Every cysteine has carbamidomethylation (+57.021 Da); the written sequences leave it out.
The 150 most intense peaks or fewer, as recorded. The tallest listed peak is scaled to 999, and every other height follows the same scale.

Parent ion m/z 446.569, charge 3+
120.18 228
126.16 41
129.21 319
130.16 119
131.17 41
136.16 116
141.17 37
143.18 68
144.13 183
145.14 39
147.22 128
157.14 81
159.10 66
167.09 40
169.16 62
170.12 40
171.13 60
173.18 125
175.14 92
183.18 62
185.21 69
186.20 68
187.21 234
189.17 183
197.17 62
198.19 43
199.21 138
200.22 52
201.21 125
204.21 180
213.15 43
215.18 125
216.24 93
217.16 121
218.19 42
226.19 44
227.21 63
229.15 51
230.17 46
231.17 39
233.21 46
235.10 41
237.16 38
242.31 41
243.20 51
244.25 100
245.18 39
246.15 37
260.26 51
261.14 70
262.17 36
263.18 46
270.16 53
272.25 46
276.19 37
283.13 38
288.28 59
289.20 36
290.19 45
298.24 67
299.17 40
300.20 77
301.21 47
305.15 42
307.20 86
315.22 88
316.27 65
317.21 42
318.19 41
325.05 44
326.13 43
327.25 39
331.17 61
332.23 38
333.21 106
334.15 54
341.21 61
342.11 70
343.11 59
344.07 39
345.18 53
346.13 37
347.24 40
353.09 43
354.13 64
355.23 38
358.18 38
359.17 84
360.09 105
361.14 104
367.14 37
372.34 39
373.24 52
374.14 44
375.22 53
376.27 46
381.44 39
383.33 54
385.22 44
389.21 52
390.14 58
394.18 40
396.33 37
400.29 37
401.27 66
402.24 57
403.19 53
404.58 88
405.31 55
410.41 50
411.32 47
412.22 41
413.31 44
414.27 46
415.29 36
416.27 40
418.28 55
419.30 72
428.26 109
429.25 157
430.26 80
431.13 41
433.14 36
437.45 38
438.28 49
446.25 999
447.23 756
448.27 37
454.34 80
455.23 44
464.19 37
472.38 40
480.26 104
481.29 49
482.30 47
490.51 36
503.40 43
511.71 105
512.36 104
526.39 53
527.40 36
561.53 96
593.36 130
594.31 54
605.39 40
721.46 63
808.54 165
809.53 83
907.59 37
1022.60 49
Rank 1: DTVDVSKLFEGK (confident)
PTMs: none
Chemical formula: C59H96N14O21
Calculated monoisotopic mass: 1336.6874 Da
Matched intensity: 21%
Bond coverage: 10 of 11
Source protein: Peroxiredoxin-5 (A0A913WR39)
Residues: 48-59
Species: Exaiptasia diaphana
Observed mass: 1336.685 Da
Order not fixed by the main ion series: D1-T2
Marked peaks: y1 (147.22), y2 (204.21), y3 (333.21), y4 (480.26), y5 (593.36), y6 (721.46), y7 (808.54), y8 (907.59), y8^2 (454.34), y9 (1022.60), y9^2 (511.71), y10^2 (561.53), b2 (217.16), b7^2 (373.24), y1-18 (129.21), y3-18 (315.22), b3-18 (298.24), a2 (189.17), Imm-F (120.18), y5 13C (594.31), y7 13C (809.53)

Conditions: Taxonomy: Exaiptasia diaphana. Sample details: material: host tissue fraction (symbionts removed). Enzyme: trypsin. How were the spectra acquired? On Orbitrap Fusion Lumos, using HCD. Low-resolution MS/MS; allow 0.5 m/z on fragment masses.